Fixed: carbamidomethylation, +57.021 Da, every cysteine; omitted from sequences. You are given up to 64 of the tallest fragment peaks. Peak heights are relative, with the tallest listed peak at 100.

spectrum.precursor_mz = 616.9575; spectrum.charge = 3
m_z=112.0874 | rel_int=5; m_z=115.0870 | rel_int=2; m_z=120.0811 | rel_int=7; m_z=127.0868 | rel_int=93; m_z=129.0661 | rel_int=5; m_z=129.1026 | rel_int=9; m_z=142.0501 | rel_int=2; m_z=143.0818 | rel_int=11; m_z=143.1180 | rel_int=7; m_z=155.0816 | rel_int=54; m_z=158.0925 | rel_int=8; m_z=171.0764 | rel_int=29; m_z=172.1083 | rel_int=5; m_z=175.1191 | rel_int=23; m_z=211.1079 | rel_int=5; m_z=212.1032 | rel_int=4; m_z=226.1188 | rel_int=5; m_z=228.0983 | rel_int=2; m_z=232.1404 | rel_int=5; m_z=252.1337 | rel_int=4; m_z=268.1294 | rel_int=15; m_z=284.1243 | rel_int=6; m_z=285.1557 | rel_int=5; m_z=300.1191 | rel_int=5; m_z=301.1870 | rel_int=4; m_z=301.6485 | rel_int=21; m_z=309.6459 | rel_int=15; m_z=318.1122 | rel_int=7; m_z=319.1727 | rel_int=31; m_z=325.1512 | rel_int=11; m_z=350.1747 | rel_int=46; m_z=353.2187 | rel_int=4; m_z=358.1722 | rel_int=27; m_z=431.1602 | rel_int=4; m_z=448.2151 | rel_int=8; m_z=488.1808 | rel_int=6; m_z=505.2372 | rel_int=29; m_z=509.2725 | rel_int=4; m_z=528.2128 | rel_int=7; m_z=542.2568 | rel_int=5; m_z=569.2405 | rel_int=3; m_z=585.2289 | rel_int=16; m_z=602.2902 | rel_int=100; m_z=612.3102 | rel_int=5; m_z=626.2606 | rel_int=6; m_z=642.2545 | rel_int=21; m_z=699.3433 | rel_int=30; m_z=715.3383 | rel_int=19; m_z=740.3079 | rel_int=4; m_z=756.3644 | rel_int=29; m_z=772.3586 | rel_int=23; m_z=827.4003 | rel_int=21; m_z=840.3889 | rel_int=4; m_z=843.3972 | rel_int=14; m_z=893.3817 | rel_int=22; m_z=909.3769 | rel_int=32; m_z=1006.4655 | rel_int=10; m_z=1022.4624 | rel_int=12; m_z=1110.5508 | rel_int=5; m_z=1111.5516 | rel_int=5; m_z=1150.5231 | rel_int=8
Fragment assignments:
* 112.0874 = Imm-R-17
* 127.0868 = a2
* 129.0661 = internal-AG
* 143.0818 = internal-P[+15.9949]G-28
* 155.0816 = b2
* 158.0925 = y1-17
* 171.0764 = internal-P[+15.9949]G
* 175.1191 = y1
* 211.1079 = internal-PP[+15.9949]
* 226.1188 = internal-AGP
* 232.1404 = y2
* 252.1337 = internal-GPP
* 268.1294 = b3
* 284.1243 = internal-GP[+15.9949]P[+15.9949]
* 301.6485 = y6^2
* 318.1122 = internal-M[+15.9949]GP[+15.9949]
* 319.1727 = y3
* 325.1512 = b4
* 350.1747 = y7^2
* 431.1602 = internal-M[+15.9949]GP[+15.9949]P[+15.9949]
* 448.2151 = y4
* 505.2372 = y5
* 509.2725 = internal-P[+15.9949]GLAGP
* 528.2128 = internal-PM[+15.9949]GP[+15.9949]P[+15.9949]
* 569.2405 = b6
* 602.2902 = y6
* 612.3102 = y13^2
* 626.2606 = b7
* 699.3433 = y7
* 756.3644 = y8
* 827.4003 = y9
* 909.3769 = b10
* 1022.4624 = b11
* 1110.5508 = y12
* 1111.5516 = y12 iso1
* 1150.5231 = b13
Proposed sequence: GPP[+15.9949]GPM[+15.9949]GP[+15.9949]P[+15.9949]GLAGPPGESGR - 30% or GPP[+15.9949]GP[+15.9949]MGP[+15.9949]P[+15.9949]GLAGPPGESGR - 25% or GP[+15.9949]P[+15.9949]GPMGP[+15.9949]P[+15.9949]GLAGPPGESGR - 5% or other - 40%
The doubt is over which residue is modified.
Measured neutral mass: 1847.851 Da

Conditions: Sample species: Homo sapiens. Recorded for this sample: material: anterior tibialis tendon; extract: fascicle (laser capture). Protein digestion was performed with trypsin. The spectra were recorded on Q Exactive.